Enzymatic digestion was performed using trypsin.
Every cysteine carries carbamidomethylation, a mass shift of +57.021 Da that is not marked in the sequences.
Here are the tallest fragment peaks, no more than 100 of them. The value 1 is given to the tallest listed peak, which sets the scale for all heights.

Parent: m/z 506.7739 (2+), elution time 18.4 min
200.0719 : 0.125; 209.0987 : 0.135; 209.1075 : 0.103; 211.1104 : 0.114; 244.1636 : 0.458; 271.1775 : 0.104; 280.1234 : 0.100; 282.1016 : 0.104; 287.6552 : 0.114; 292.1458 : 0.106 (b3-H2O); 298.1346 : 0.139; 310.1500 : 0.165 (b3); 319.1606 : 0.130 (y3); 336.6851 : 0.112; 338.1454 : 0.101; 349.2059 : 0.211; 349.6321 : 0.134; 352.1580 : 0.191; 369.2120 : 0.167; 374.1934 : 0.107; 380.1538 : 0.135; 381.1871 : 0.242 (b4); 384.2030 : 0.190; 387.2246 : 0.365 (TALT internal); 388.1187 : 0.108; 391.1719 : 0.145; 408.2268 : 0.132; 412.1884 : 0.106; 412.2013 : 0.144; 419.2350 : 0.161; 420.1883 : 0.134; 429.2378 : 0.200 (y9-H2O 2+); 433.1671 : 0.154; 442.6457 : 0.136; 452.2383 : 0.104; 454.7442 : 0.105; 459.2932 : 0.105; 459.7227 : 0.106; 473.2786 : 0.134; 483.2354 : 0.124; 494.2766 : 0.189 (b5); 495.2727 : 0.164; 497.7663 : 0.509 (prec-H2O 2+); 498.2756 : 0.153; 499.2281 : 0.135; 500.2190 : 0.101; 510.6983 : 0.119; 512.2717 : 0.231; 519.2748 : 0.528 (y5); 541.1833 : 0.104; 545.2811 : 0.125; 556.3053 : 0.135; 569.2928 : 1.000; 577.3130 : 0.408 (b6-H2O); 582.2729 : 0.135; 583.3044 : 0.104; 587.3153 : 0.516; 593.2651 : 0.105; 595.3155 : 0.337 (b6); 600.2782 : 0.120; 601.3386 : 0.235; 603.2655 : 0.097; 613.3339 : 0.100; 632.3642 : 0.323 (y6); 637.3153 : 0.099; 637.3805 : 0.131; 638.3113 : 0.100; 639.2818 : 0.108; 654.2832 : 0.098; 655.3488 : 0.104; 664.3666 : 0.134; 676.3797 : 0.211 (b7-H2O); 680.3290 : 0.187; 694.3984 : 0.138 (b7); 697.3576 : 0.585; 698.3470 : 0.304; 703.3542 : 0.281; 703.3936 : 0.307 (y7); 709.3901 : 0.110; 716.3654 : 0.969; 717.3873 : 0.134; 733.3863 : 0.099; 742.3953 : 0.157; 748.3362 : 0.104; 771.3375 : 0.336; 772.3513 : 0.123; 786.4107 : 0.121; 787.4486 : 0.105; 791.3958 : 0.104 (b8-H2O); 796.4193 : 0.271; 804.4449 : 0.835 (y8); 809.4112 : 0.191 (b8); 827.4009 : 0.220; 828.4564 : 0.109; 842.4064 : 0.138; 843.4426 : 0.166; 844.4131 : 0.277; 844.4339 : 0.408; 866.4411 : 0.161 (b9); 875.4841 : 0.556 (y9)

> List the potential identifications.
1) HATALTVDGK, firm, 99%

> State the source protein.
E3 ubiquitin-protein ligase HERC2 (HERC2, O95714), residues 3058 to 3067.